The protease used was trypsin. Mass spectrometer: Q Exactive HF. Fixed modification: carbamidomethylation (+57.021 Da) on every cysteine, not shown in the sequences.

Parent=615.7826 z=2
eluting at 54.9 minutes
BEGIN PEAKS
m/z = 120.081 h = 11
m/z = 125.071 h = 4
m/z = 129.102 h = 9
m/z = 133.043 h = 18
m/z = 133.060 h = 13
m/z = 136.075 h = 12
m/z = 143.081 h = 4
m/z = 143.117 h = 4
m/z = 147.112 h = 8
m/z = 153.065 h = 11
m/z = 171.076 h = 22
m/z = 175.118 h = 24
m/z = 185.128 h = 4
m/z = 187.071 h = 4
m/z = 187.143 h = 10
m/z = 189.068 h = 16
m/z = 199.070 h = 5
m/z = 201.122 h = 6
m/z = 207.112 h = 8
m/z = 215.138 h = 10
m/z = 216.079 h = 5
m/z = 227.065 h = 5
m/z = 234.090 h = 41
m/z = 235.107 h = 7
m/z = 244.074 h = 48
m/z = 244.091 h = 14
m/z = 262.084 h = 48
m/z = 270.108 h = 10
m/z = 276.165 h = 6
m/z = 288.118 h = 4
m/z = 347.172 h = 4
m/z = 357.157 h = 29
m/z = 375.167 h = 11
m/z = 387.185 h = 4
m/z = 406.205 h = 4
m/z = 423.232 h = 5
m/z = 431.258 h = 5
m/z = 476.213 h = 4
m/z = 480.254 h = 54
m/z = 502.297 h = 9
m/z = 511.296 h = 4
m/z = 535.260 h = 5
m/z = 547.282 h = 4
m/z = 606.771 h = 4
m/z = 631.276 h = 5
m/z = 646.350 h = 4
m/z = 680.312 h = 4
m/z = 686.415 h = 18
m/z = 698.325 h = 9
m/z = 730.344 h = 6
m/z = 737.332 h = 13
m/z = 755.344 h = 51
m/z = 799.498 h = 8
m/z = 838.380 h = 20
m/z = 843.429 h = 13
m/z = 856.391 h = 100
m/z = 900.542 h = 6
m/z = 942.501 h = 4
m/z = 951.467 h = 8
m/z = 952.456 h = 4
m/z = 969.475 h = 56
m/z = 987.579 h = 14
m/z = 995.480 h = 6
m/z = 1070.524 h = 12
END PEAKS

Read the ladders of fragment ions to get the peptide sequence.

The precursor m/z of 615.7826 at charge 2+ translates to a neutral mass of 1229.551 Da.

y series, C-terminal end first, starting from the mass of water plus a proton (19.018):
y1 175.118: +156.100 = R
y2 276.165: +101.047 = T
y3 423.232: +147.067 = F
y4 480.254: +57.022 = G
y? 698.325: +218.071 = tentatively A + M(+15.99), or M + S, order unknown
y? 755.344: +57.019 = G
y? 856.391: +101.047 = T
y? 969.475: +113.084 = L/I
y? 1070.524: +101.049 = T
Delta (MH+ - last y): 160.03 = C(+57.02)

b series from the N-terminal end, starting value H+ (1.007):
b2 262.084: +261.077 = tentatively C(+57.02) + T, or M(+15.99) + N, order unknown
b3 375.167: +113.083 = L/I
b4 476.213: +101.046 = T

From these steps alone: CTLTG(218.071 Da)GFTR. I and L are not distinguished.

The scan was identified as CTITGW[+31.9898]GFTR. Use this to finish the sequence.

Gap 218.071 -> W[+31.9898] (218.069)
The peptide's calculated mass is 1229.550 Da.

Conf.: fairly confident
Assigned peaks: {"imm F": 120.081, "a1": 133.043, "y1": 175.118, "int(TI-CO)": 187.143, "int(TI)": 215.138, "a2": 234.090, "b2-H2O": 244.074, "b2": 262.084, "y2": 276.165, "a3": 347.172, "b3-H2O": 357.157, "b3": 375.167, "y3-NH3": 406.205, "y3": 423.232, "b4": 476.213, "y4": 480.254, "precursor-H2O^2": 606.771, "y5-H2O": 680.312, "y5": 698.325, "y6-H2O": 737.332, "y6": 755.344, "y7-H2O": 838.380, "y7": 856.391, "y8-H2O": 951.467, "y8-NH3": 952.456, "y8": 969.475, "y9": 1070.524}